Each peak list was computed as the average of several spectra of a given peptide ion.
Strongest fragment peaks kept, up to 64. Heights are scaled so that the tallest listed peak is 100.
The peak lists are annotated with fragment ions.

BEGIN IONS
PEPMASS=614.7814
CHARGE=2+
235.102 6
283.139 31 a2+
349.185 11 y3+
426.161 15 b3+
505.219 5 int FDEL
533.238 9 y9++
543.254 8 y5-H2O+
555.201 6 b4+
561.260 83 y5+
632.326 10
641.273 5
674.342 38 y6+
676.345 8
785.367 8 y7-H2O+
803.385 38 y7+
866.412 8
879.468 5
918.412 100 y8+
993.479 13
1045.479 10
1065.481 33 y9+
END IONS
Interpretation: YFDELPDAMK - very high, 99%
PTMs: none; Elemental formula: C56H81N11O18S; Theoretical neutral mass: 1227.5482 Da; Intensity explained: 86%; Order not shown by the fragments: P6-D7, A8-K10

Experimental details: Sample source (organism): Zea mays. Method used for fragmentation: CID.